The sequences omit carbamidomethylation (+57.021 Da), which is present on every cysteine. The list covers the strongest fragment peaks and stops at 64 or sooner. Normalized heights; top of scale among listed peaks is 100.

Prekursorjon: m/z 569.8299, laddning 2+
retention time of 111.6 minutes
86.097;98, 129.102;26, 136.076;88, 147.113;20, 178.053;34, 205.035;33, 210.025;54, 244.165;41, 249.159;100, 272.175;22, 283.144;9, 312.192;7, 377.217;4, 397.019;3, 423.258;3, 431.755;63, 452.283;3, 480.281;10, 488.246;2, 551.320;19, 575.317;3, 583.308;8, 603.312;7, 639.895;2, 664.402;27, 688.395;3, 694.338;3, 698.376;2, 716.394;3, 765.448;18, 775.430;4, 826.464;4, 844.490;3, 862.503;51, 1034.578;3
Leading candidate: YIPTLAGYLK 99%
PTMs: none; Mass error: +1.6 ppm; Backbone bonds with an ion: 7 of 9; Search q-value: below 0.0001; Protein match: Carboxypeptidase (ctsa-2, Q94269); Species: Caenorhabditis elegans; Precursor neutral mass: 1137.645 Da; Stretches of unproven order: Y1-I2, Y8-L9
Interpreted peaks:
a2: 249.159
L/I immonium: 86.097
Y immonium: 136.076
y8++: 431.755
y8: 862.503
y6: 664.402
y1-H2O: 129.102
y1: 147.113
y5: 551.320
y7: 765.448
y4: 480.281
internal-PTLAGY: 603.312
internal-IPT: 312.192
b7: 716.394
y3: 423.258
y8-H2O: 844.490

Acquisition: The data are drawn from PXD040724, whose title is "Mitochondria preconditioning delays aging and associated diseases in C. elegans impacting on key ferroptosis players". Organism of origin: Caenorhabditis elegans. The protein sample was treated with trypsin for digestion. The spectra were recorded on Q Exactive.